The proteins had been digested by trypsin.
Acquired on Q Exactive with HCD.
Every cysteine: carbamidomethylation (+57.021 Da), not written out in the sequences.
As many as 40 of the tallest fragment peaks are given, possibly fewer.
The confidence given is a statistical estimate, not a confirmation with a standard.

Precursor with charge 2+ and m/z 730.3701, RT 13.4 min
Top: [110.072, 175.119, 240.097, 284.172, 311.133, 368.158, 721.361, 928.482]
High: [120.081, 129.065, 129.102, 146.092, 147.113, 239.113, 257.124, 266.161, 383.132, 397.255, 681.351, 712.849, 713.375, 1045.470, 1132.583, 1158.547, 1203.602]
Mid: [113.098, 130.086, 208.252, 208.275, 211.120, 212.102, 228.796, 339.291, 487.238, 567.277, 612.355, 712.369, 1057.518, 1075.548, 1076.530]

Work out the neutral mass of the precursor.
A neutral mass of 1458.726 Da follows from (m/z − 1.00728) × 2.

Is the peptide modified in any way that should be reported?
None.

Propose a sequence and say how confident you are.
QQAGFSQTSQIHK
Est. probability: 0.99

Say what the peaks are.
147.113 y1, 284.172 y2, 397.255 y3, 612.355 y5, 928.482 y8, 1075.548 y9, 1132.583 y10, 1203.602 y11, 257.124 b2, 129.102 y1-H2O, 130.086 y1-NH3, 266.161 y2-H2O, 239.113 b2-H2O, 240.097 b2-NH3, 311.133 b3-NH3, 368.158 b4-NH3, 1045.470 b10-H2O, 1158.547 b11-H2O, 721.361 precursor-H2O++, 129.065 AG internal, 110.072 H immonium, 120.081 F immonium

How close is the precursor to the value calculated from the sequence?
A theoretical m/z of 730.3680 puts the error at +2.8 ppm.

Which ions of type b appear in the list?
b2.

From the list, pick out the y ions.
y1, y2, y3, y5, y8, y9, y10 and y11.

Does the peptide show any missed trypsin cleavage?
No.